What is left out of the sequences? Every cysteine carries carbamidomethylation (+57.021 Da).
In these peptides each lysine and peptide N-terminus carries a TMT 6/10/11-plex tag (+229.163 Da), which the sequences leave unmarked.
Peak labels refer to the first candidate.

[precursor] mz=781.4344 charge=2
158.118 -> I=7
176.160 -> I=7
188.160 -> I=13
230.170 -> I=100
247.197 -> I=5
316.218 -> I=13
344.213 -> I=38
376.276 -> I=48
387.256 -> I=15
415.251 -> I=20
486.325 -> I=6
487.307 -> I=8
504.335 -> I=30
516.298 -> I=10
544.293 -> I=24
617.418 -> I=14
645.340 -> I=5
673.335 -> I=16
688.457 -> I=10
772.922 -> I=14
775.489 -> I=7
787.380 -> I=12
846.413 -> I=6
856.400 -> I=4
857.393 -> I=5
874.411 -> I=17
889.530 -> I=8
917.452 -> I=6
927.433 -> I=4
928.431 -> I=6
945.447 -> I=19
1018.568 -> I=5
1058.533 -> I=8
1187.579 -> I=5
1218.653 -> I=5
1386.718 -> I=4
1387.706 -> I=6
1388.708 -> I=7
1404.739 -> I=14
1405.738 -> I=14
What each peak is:
  230.17 intact tag
  376.28 y1
  344.21 b1
  504.34 y2
  544.29 b3
  415.25 b2
  945.45 b7
  874.41 b6
  673.34 b4
  387.26 a2
  617.42 y3
  772.92 prec-17(2+)
  316.22 a1
  787.38 b5
  688.46 y4
  516.30 a3
  1058.53 b8
  889.53 y6
  487.31 y2-17
  775.49 y5
  846.41 a6
  486.33 y2-18
  917.45 a7
  1218.65 y9
  1018.57 y7
  857.39 b6-17
  645.34 a4
  927.43 b7-18
  856.40 b6-18
Candidate sequences:
- NAEENSAIQK: near certain, 99%
Matched intensity: 85% | Backbone bonds with an ion: 9 of 9 | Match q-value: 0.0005 | Protein: Mannose-binding protein C (Mbl2, P41317) | Protein's organism: Mus musculus | Neutral mass: 1560.854 Da | Order taken from the database: none

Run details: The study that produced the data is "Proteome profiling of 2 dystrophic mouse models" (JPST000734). Organism(s): Mus musculus. Sample conditions: strain: C57BL/6 background; material: tibialis anterior muscle; health: mixed: healthy and Duchenne muscular dystrophy models; time: 80 weeks of age; multiplexed genotypes: wild type, mdx, mdx52 (3 mice each); fraction: IEF fraction 48. The peptides result from digestion with trypsin. MS instrument: Q Exactive | fragmentation: HCD.